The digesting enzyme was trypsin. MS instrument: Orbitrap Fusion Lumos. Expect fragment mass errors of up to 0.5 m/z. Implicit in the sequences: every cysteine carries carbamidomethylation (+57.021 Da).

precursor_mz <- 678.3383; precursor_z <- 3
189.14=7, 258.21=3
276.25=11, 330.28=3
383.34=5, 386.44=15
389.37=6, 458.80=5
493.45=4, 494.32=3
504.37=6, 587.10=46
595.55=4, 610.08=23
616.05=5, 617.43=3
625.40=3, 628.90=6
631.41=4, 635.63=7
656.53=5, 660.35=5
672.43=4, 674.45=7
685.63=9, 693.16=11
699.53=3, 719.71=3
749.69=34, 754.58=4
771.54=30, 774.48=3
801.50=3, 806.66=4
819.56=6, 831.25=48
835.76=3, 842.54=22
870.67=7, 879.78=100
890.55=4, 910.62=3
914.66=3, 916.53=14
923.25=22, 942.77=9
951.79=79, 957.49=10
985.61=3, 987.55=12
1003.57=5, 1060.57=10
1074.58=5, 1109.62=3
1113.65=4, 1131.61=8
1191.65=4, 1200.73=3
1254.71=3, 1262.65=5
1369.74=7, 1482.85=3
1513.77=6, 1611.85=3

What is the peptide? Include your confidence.
MGSPYLDRGVDAPGIDLEK
Estimated confidence: 99%
Other candidates: none found

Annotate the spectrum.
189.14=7 b2, 258.21=3 unassigned
276.25=11 y2, 330.28=3 unassigned
383.34=5 unassigned, 386.44=15 y7 2+
389.37=6 y3, 458.80=5 unassigned
493.45=4 unassigned, 494.32=3 unassigned
504.37=6 y4, 587.10=46 y16 3+
595.55=4 unassigned, 610.08=23 y17-H2O 3+ or y17-NH3 3+
616.05=5 unassigned, 617.43=3 y5
625.40=3 unassigned, 628.90=6 unassigned
631.41=4 b6-H2O, 635.63=7 y12 2+
656.53=5 y6-H2O, 660.35=5 unassigned
672.43=4 unassigned, 674.45=7 y6
685.63=9 unassigned, 693.16=11 y13 2+
699.53=3 unassigned, 719.71=3 unassigned
749.69=34 y14 2+, 754.58=4 unassigned
771.54=30 y7, 774.48=3 unassigned
801.50=3 unassigned, 806.66=4 unassigned
819.56=6 unassigned, 831.25=48 y15 2+
835.76=3 unassigned, 842.54=22 y8
870.67=7 unassigned, 879.78=100 y16 2+ or b17 2+
890.55=4 unassigned, 910.62=3 unassigned
914.66=3 unassigned, 916.53=14 unassigned
923.25=22 y17 2+, 942.77=9 y18-H2O 2+
951.79=79 y18 2+, 957.49=10 y9
985.61=3 unassigned, 987.55=12 unassigned
1003.57=5 unassigned, 1060.57=10 unassigned
1074.58=5 unassigned, 1109.62=3 unassigned
1113.65=4 y11, 1131.61=8 unassigned
1191.65=4 b11, 1200.73=3 unassigned
1254.71=3 unassigned, 1262.65=5 b12
1369.74=7 unassigned, 1482.85=3 unassigned
1513.77=6 unassigned, 1611.85=3 unassigned